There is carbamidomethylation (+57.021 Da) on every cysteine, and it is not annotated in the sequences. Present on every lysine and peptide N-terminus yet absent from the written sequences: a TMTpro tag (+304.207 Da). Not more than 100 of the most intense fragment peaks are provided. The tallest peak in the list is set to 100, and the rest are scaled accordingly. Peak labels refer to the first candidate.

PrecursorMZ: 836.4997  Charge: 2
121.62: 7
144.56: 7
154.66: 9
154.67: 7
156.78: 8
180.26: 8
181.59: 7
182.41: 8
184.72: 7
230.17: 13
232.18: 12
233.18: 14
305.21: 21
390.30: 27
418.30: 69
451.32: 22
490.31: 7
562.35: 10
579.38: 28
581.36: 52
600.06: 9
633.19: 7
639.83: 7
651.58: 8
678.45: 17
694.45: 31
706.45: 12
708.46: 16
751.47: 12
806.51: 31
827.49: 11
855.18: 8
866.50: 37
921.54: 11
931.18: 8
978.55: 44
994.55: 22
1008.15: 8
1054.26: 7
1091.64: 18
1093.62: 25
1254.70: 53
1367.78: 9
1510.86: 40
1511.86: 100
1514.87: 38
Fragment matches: y1 +K at 451.32, y2 +Q at 579.38, y3 +V at 678.45, y4 +Q at 806.51, y5 +D at 921.54, y6 +G at 978.55, y7 +I at 1091.64, y8 +Y at 1254.70, b1 +I at 418.30, b2 +Y at 581.36, b3 +I at 694.45, b4 +G at 751.47, b5 +D at 866.50, b6 +Q at 994.55, b7 +V at 1093.62, y2-NH3 at 562.35, a1 at 390.30, precursor-H2O^2 at 827.49, cleaved tag at 305.21
Best match: IYIGDQVQK
Match probability: 0.99
Elemental formula: C64[13C]14H128N14[15N]4O21; Calculated monoisotopic mass: 1670.9853 Da; Intensity explained: 58%; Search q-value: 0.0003; Protein: Exportin-7 (Xpo7, Q9EPK7); Position in protein: 560-568; Taxon: Mus musculus; Observed mass: 1670.985 Da; Order not shown by the fragments: none

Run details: organism=Mus musculus. Experimental condition: extract: streptavidin-enriched biotinylated proteins; fraction: fraction 7. The protein sample was treated with trypsin for digestion. Fragmentation was carried out by HCD.